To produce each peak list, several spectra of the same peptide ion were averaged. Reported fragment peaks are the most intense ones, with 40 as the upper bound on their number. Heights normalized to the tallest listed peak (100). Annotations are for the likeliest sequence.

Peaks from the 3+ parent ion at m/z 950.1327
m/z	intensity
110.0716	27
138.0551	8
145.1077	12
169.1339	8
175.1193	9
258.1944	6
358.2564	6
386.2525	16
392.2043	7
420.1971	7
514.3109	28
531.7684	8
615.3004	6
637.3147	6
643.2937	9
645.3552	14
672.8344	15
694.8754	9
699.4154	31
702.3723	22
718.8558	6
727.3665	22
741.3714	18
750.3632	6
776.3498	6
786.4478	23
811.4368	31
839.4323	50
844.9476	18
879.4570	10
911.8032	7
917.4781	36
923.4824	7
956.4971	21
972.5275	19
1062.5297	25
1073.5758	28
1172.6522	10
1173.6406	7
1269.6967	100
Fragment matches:
175.1193  y1
699.4154  y7
786.4478  y8
972.5275  y9
1073.5758  y10
1172.6522  y11
1269.6967  y12
844.9476  y16²⁺
258.1944  b1
386.2525  b3
514.3109  b4
645.3552  b5
702.3723  b6
839.4323  b7
694.8754  y13-H2O²⁺
879.4570  y17-H3PO4²⁺
956.4971  y19-H3PO4²⁺
1062.5297  b10-H3PO4
531.7684  b10-H3PO4²⁺
637.3147  b12-H3PO4²⁺
672.8344  b13-H3PO4²⁺
741.3714  b14-H3PO4²⁺
358.2564  a3
811.4368  a7
917.4781  precursor-H3PO4³⁺
420.1971  PNAH internal
110.0716  H immonium
145.1077  whole tag
1173.6406  y11 13C
First choice: (+144.10)-IGAQMGHPGS(+79.97)PNAHPVTWSPGGIISR - 99%
Modifications: an iTRAQ 4-plex tag on the N-terminus and phosphorylation on S10
Intensity explained: 87%
Bond coverage: 14 of 25
Protein match: Tyrosine-protein kinase SYK (Syk, P48025)
Residues: 261-286
Organism: Mus musculus

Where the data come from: Sample from Mus musculus. Spectra were acquired by HCD fragmentation.